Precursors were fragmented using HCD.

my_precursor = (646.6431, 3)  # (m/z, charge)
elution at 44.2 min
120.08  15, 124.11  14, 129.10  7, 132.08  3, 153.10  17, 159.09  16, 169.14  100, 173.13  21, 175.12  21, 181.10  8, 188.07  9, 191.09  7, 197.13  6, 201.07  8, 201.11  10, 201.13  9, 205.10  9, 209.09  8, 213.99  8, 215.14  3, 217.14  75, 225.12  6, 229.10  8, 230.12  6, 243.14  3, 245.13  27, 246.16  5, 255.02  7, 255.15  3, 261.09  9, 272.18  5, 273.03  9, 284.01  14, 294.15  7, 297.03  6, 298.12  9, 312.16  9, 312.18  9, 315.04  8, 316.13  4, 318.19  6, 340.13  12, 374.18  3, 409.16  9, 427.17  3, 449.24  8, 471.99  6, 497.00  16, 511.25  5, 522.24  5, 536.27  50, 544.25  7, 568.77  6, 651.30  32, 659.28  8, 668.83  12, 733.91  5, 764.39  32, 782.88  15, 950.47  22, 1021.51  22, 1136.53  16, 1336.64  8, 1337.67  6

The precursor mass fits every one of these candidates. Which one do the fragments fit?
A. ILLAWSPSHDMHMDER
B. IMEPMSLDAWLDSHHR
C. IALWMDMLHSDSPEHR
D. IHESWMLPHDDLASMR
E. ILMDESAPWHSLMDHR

Select B (IMEPMSLDAWLDSHHR). Totals of matched b and y ions: 1 for A, 17 for B, 2 for C, 1 for D and 4 for E.

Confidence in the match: almost certain, 99%
Peak annotations: 175.12 y1 | 312.18 y2 | 449.24 y3 | 225.12 y3^2 | 536.27 y4 | 651.30 y5 | 764.39 y6 | 950.47 y7 | 1021.51 y8 | 511.25 y8^2 | 1136.53 y9 | 568.77 y9^2 | 1336.64 y11 | 668.83 y11^2 | 782.88 y13^2 | 245.13 b2 | 374.18 b3 | 217.14 a2 | 173.13 SL-28 internal | 201.13 SL internal | 229.10 PM internal | 261.09 ME internal | 544.25 PMSLD internal | 159.09 imm(W)